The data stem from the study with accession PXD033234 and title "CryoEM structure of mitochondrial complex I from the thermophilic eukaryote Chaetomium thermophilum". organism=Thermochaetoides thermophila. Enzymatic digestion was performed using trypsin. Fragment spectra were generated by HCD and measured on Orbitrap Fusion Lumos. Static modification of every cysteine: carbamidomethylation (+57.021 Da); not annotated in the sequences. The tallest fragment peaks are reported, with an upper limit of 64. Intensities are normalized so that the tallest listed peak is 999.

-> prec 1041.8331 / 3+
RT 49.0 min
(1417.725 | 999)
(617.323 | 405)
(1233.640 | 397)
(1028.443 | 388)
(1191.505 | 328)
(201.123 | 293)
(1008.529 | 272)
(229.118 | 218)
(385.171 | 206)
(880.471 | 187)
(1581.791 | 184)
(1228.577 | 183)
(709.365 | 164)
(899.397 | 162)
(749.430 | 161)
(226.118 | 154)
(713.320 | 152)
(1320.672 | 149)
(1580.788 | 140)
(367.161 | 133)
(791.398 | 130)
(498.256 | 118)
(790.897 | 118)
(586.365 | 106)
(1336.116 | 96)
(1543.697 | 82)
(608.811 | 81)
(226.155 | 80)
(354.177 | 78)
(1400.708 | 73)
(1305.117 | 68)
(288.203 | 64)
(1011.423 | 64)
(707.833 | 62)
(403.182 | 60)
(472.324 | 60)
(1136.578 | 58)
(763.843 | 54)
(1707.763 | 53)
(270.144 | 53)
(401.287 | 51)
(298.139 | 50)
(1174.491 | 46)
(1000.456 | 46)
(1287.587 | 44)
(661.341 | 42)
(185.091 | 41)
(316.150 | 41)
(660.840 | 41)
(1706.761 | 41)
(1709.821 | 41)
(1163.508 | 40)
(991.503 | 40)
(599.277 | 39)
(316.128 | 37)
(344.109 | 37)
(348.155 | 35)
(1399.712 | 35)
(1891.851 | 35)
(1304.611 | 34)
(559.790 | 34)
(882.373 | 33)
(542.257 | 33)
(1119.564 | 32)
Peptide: DISSIPKGDGSGNWEYPSPQQMYNALLR (prob. 0.99)
PTMs: none | Formula: C137H207N37O45S | Theoretical neutral mass: 3122.4767 Da | Precursor mass error: +0.2 ppm | Share of listed intensity explained: 78% | Backbone bonds with an ion: 18 of 27 | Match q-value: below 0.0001 | Source protein: Holocytochrome c-type synthase (CTHT_0046440, G0S9M6) | Protein positions: 124-151 | Residues the ladder does not order: D1-I2, P6-N13, L27-R28
What each peak is:
(1417.725 | 999) = y12
(617.323 | 405) = y10 2+
(1233.640 | 397) = y10
(1028.443 | 388) = ?
(1191.505 | 328) = ?
(201.123 | 293) = a2
(1008.529 | 272) = y8
(229.118 | 218) = b2
(385.171 | 206) = b4-H2O
(880.471 | 187) = y7
(1581.791 | 184) = y13 13C
(1228.577 | 183) = b13
(709.365 | 164) = y12 2+
(899.397 | 162) = ?
(749.430 | 161) = y6
(226.118 | 154) = internal PQ
(713.320 | 152) = ?
(1320.672 | 149) = y11
(1580.788 | 140) = y13
(367.161 | 133) = ?
(791.398 | 130) = y13 2+ 13C
(498.256 | 118) = b5-H2O
(790.897 | 118) = y13 2+
(586.365 | 106) = y5
(1336.116 | 96) = ?
(1543.697 | 82) = b15
(608.811 | 81) = y10-NH3 2+
(226.155 | 80) = internal PK
(354.177 | 78) = internal PQQ
(1400.708 | 73) = y12-NH3
(1305.117 | 68) = y23 2+ 13C
(288.203 | 64) = y2
(1011.423 | 64) = ?
(707.833 | 62) = b14 2+
(403.182 | 60) = b4
(472.324 | 60) = y4
(1136.578 | 58) = y9
(763.843 | 54) = b15-NH3 2+
(1707.763 | 53) = b16 13C
(270.144 | 53) = ?
(401.287 | 51) = y3
(298.139 | 50) = b3-H2O
(1174.491 | 46) = ?
(1000.456 | 46) = ?
(1287.587 | 44) = ?
(661.341 | 42) = y11 2+ 13C
(185.091 | 41) = internal PS
(316.150 | 41) = b3
(660.840 | 41) = y11 2+
(1706.761 | 41) = b16
(1709.821 | 41) = y14
(1163.508 | 40) = ?
(991.503 | 40) = y8-NH3
(599.277 | 39) = ?
(316.128 | 37) = internal WE
(344.109 | 37) = ?
(348.155 | 35) = internal YPS
(1399.712 | 35) = y12-H2O
(1891.851 | 35) = ?
(1304.611 | 34) = y23 2+
(559.790 | 34) = ?
(882.373 | 33) = ?
(542.257 | 33) = internal PKGDGS
(1119.564 | 32) = y9-NH3